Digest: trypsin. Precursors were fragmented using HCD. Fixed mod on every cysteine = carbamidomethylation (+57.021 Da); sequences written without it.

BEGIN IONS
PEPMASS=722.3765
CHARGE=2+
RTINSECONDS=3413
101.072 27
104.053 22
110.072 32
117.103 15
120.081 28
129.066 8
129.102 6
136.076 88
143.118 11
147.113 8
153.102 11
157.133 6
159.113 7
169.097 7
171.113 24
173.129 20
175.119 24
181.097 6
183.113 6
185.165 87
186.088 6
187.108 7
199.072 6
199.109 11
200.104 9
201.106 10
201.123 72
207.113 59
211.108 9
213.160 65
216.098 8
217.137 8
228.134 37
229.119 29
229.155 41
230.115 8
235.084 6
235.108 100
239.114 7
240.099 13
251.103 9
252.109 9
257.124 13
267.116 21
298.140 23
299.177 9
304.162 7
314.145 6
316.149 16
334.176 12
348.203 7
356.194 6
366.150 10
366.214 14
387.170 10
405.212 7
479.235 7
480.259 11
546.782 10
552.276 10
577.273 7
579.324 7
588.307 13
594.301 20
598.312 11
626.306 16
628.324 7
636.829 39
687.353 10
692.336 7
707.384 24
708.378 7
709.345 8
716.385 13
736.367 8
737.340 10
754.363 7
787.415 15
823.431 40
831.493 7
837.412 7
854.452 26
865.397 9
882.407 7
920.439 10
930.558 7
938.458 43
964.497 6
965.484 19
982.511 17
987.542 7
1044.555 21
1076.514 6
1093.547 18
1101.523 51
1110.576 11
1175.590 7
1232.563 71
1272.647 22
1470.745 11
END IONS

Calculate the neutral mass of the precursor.
The m/z less the proton mass (1.00728), all multiplied by 2, is 1442.738 Da.

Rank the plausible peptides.
YAVQQFLNNHPL 0.99

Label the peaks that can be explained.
[(101.072, "Imm-Q"), (110.072, "Imm-H"), (120.081, "Imm-F"), (136.076, "Imm-Y"), (207.113, "a2"), (229.155, "y2"), (235.108, "b2"), (334.176, "b3"), (348.203, "y3-H2O"), (356.194, "internal VQQ"), (366.150, "internal NNH"), (366.214, "y3"), (479.235, "internal LNNH"), (480.259, "y4"), (577.273, "y5-NH3"), (594.301, "y5"), (707.384, "y6"), (854.452, "y7"), (964.497, "b8"), (965.484, "y8-NH3"), (982.511, "y8"), (1093.547, "y9-NH3"), (1110.576, "y9")]

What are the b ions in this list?
b2, b3 and b8.

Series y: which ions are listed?
y2, y3, y4, y5, y6, y7, y8 and y9.

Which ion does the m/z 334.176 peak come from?
The peak at m/z 334.176 is b3: the first 3 residues (YAV), charge 1+.

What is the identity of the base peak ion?
The ion b2 gives the peak at m/z 235.108; it corresponds to the first 2 residues (YA), charge 1+.